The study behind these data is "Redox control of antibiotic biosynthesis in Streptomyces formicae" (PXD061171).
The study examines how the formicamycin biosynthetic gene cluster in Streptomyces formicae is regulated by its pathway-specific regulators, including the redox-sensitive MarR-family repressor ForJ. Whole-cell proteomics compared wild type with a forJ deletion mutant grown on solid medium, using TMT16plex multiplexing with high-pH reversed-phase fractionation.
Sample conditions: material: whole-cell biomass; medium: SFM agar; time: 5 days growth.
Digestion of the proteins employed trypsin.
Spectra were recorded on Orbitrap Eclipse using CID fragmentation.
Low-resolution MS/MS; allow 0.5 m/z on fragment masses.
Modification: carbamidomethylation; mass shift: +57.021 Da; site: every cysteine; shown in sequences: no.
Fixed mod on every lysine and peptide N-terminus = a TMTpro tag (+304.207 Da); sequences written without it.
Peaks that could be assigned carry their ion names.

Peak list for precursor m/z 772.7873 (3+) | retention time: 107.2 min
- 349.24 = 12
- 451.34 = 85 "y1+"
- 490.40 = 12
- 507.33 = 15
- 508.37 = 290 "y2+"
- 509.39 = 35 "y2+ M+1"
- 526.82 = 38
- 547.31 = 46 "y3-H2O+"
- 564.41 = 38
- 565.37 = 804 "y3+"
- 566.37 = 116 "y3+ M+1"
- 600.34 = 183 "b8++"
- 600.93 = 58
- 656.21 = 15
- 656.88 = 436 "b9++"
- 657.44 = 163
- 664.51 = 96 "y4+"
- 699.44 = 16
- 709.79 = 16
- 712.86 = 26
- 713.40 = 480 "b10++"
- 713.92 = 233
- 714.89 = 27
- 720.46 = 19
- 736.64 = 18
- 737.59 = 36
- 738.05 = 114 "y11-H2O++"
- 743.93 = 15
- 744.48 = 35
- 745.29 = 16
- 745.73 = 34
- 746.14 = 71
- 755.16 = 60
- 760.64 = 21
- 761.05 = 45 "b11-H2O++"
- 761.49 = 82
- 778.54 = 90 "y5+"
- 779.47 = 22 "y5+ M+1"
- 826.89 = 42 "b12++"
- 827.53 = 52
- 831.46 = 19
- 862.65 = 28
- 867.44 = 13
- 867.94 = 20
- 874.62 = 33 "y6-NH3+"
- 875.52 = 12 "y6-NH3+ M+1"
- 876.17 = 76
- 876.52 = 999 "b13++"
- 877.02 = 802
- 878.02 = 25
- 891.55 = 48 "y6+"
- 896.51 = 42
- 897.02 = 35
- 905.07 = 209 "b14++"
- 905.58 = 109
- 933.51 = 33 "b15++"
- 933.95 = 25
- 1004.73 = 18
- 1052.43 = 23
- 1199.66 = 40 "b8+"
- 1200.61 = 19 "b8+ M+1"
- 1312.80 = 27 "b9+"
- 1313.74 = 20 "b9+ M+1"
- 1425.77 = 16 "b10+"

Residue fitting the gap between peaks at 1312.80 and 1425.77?
Gap 112.97: leucine or isoleucine (L/I), residue mass 113.08.

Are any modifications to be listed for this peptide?
Yes. Modification list: oxidation on M5.

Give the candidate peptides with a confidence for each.
VTTAM[+15.9949]DLFLLLNVGGK
Est. probability: 0.99
Runners-up: none found

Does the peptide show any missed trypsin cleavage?
No.

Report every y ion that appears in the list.
y1, y2, y3, y4, y5 and y6.

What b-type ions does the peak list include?
b8, b9, b10, b12, b13, b14 and b15.